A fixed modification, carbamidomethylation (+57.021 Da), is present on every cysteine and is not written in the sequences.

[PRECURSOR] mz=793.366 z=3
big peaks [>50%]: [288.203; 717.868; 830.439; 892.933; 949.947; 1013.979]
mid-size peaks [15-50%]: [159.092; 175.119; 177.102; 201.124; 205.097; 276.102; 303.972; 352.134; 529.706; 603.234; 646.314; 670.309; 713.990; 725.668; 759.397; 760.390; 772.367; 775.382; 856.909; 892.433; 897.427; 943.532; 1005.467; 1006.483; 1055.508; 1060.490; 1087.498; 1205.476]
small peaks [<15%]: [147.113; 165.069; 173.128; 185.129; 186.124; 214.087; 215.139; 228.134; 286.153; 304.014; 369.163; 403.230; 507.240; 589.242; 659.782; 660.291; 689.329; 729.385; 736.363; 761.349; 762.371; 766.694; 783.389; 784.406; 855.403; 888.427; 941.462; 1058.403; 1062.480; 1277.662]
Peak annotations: y1 (175.119), a2 (177.102), internal-LA (185.129), b2 (205.097), internal-LN (228.134), internal-M[+15.9949]Q (276.102), y2 (288.203), b3 (352.134), y3 (403.230), y5 (646.314), y12^2 (717.868), y6 (759.397), y13^2 (775.382), y7 (830.439), y14^2 (856.909), y15^2 (892.433), y15^2+i (892.933), y8 (943.532), y16^2 (949.947), y17-17^2 (1005.467), y17^2 (1013.979), y18^2 (1087.498)
Ranking:
1. GFM[+15.9949]QDAYDGRDYLALNEDLR	tentative
2. GFM[+15.9949]QDAYDGRDYIALNEDLR	tentative
I/L variants: identical fragment masses.
Precursor neutral mass: 2377.076 Da

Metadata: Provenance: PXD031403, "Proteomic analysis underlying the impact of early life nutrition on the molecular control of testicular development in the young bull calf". Sample from Bos taurus. Sample details: material: testes parenchyma. Protease used: trypsin. Mass spectrometer: Q Exactive. Fragmentation method: HCD.